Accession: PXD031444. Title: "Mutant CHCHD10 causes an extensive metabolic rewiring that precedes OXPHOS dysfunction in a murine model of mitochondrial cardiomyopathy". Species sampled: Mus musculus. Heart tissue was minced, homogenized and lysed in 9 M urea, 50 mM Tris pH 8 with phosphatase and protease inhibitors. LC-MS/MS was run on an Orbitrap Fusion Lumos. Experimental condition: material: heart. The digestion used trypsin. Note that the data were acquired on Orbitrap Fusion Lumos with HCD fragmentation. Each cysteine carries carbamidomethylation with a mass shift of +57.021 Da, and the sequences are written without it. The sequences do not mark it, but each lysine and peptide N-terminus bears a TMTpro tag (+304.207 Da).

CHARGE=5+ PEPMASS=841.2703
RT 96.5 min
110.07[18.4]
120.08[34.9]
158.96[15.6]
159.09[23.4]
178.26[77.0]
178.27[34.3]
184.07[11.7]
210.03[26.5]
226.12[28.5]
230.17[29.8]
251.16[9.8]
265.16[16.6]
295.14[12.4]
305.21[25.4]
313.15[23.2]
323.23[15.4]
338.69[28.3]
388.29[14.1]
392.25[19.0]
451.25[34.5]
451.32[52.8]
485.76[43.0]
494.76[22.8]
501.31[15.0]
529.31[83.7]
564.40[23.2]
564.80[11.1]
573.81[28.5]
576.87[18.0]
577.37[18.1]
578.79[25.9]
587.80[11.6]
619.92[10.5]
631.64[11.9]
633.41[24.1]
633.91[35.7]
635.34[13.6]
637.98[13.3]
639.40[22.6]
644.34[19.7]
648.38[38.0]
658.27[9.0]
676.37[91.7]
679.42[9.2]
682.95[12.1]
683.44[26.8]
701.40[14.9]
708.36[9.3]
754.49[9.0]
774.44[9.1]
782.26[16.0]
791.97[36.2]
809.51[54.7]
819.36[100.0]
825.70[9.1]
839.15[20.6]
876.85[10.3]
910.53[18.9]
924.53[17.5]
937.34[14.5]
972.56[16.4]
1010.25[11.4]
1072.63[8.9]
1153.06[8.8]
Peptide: SHFPQSWLWTIEELKEPEKN[Deamidated]GISTK
Est. probability: 0.99
Modified residues: deamidation on N20 | Molecular formula: C169[13C]28H305N37[15N]8O54 | Explained intensity: 57% | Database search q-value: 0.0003 | Source protein: Complement C3 (C3, P01027) | Residues the ladder does not order: P4-Q5, E12-L14, K15-E16, P17-K19, G21-I22, S23-T24
Peak assignments: 676.37 -> b3; 529.31 -> b2; 809.51 -> y5; 451.32 -> y1; 485.76 -> b6-H2O^2+; 648.38 -> a3; 791.97 -> y9^2+; 120.08 -> imm(F); 451.25 -> b5^2+; 226.12 -> internal PQ; 338.69 -> b3^2+; 578.79 -> b7-H2O^2+; 305.21 -> tag ion; 159.09 -> imm(W); 313.15 -> internal PQS; 494.76 -> b6^2+; 639.40 -> y3; 839.15 -> y14^3+; 644.34 -> b8^2+; 392.25 -> b1; 910.53 -> y16^3+; 110.07 -> imm(H); 924.53 -> y6; 265.16 -> b2^2+; 972.56 -> y17^3+; 501.31 -> a2; 635.34 -> b8-H2O^2+; 295.14 -> internal PQS-H2O; 587.80 -> b7^2+; 1010.25 -> y18^3+; 876.85 -> y15^3+; 1072.63 -> y11^2+